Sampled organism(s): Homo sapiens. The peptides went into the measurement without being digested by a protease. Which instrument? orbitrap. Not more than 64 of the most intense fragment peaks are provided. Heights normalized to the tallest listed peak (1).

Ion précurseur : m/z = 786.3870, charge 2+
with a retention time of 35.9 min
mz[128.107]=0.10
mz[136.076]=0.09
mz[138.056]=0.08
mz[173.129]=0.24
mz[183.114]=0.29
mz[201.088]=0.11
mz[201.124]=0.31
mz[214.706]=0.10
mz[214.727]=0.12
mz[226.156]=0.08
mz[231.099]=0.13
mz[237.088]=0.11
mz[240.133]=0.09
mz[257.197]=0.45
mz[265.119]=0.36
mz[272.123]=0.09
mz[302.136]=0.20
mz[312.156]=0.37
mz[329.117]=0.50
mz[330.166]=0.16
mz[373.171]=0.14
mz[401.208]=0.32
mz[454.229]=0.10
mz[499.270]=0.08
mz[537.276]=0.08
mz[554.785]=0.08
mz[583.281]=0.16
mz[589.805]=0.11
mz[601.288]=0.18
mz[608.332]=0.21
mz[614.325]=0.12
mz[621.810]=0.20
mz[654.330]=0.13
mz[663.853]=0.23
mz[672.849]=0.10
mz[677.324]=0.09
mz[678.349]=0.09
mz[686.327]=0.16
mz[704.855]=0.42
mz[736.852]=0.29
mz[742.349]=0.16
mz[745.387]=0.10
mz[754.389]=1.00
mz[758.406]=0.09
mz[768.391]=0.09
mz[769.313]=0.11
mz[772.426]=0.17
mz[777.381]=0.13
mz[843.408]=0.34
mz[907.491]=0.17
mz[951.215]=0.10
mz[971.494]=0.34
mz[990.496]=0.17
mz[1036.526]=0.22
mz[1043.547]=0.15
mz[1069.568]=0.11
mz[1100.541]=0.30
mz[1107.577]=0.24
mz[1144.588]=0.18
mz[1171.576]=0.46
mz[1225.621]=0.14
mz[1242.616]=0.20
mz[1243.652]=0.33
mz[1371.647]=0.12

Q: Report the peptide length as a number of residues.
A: The peptide is 14 residues long.

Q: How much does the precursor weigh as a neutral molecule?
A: 1570.759 Da, found by subtracting 1.00728 from the m/z and multiplying the difference by 2.

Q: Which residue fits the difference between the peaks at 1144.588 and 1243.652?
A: Observed difference: 99.064. Matching residue: valine (V). Residue mass: 99.068.

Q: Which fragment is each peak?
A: y2 329.117, y6 742.349, y7 843.408, y8 971.494, y9 1100.541, y10 1171.576, y11 1242.616, y11(2+) 621.810, y12 1371.647, y12(2+) 686.327, y13(2+) 736.852, b2 201.124, b3 330.166, b4 401.208, b6 601.288, b11 1144.588, b12 1243.652, y2-64 265.119, y6-64 678.349, y8-64 907.491, y10-64 1107.577, y12-64(2+) 654.330, y12-18(2+) 677.324, y13-64(2+) 704.855, b2-18 183.114, b3-18 312.156, b5-18 454.229, b6-18 583.281, b10-18 1069.568, b12-18 1225.621, a2 173.129, parent-64(2+) 754.389, parent-18(2+) 777.381, internal-EA 201.088, internal-TE 231.099, internal-TEA 302.136, internal-TEAA 373.171, immonium Y 136.076

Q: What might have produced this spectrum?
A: VTEAAEKTKEGVM(+15.99)Y 99%

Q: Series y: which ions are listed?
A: y2, y6, y7, y8, y9, y10, y11, y12 and y13.

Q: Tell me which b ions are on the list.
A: b2, b3, b4, b6, b11 and b12.

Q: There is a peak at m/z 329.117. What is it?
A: The peak at m/z 329.117 is y2: the last 2 residues (MY), charge 1+.

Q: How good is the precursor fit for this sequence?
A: Compared with the calculated m/z (786.3847), the error amounts to +2.9 ppm.